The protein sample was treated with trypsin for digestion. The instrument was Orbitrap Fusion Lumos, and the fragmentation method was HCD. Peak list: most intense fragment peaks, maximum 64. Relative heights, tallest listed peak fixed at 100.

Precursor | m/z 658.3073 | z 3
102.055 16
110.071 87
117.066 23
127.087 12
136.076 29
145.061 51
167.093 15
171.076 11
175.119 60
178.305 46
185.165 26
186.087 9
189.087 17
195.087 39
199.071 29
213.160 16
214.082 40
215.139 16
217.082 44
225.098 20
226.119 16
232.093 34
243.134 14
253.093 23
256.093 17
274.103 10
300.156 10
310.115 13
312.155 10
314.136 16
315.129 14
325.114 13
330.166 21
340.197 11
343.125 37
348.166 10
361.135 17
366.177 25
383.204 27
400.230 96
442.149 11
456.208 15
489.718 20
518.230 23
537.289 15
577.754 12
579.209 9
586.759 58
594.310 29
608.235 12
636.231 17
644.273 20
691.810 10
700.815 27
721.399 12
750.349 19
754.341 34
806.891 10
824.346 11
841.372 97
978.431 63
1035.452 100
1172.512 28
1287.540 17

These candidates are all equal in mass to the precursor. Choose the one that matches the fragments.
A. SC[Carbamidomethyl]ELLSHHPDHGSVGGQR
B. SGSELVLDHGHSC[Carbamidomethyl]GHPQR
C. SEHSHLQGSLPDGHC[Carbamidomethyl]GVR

Option B: SGSELVLDHGHSC[Carbamidomethyl]GHPQR.

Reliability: very strong, 99%
Fragment assignments:
y1 175.119
y3 400.230
y4 537.289
y5 594.310
y6 754.341
y7 841.372
y8 978.431
y8++ 489.718
y9 1035.452
y9++ 518.230
y10 1172.512
y10++ 586.759
y11 1287.540
y11++ 644.273
y12++ 700.815
y13++ 750.349
y14++ 806.891
b2 145.061
b3 232.093
b4 361.135
y3-NH3 383.204
y7-NH3 824.346
y10-H2O++ 577.754
y12-H2O++ 691.810
b3-H2O 214.082
b4-H2O 343.125
b5-H2O 456.208
a2 117.066
internal HG-CO 167.093
internal LV-CO 185.165
internal SE-CO 189.087
internal HG 195.087
internal SE-H2O 199.071
internal LV 213.160
internal EL-CO 215.139
internal SE 217.082
internal HS 225.098
internal PQ 226.119
internal EL 243.134
internal DH 253.093
internal GSE-H2O 256.093
internal GSE 274.103
internal DHG 310.115
internal SEL-H2O 312.155
internal SEL 330.166
internal LDH 366.177
internal GHSC[Carbamidomethyl] 442.149
Imm-E 102.055
Imm-H 110.071